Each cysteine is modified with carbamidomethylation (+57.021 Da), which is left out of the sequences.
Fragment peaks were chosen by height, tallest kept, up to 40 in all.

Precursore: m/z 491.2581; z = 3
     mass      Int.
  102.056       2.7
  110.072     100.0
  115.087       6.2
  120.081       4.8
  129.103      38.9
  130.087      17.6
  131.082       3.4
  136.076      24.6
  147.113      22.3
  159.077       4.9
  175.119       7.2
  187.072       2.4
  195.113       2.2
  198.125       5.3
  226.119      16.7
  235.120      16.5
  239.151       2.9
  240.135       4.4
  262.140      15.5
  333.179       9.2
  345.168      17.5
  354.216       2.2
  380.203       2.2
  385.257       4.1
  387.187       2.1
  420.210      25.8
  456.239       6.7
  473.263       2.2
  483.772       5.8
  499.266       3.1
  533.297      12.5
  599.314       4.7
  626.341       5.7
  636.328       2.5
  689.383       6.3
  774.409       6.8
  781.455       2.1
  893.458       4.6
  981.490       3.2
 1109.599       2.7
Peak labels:
| m/z | ion |
|---|---|
| 147.113 | y1 |
| 262.140 | y2 |
| 333.179 | y3 |
| 420.210 | y4 |
| 533.297 | y5 |
| 689.383 | y7 |
| 981.490 | y9 |
| 1109.599 | y10 |
| 235.120 | b2 |
| 129.103 | y1-H2O |
| 130.087 | y1-NH3 |
| 345.168 | b3-H2O |
| 473.263 | b4-H2O |
| 636.328 | b5-H2O |
| 131.082 | internal SA-CO |
| 159.077 | internal SA |
| 187.072 | internal EG |
| 198.125 | internal PQ-CO |
| 226.119 | internal PQ |
| 354.216 | internal PQK |
| 387.187 | internal ISAD |
| 102.056 | imm. E |
| 110.072 | imm. H |
| 136.076 | imm. Y |
First choice: HPQKYEGVISADK
Reliability: 0.99
Modifications: none; Precursor mass error: +3.9 ppm; Bonds covered: 9 of 12; Neutral mass: 1470.752 Da; Residues the ladder does not order: H1-P2, Y5-E6, G7-V8

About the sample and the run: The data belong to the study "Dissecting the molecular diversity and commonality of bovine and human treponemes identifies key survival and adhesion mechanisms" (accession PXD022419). The sample: material: cell pellet. The protein sample was treated with trypsin for digestion. Data acquired on Q Exactive.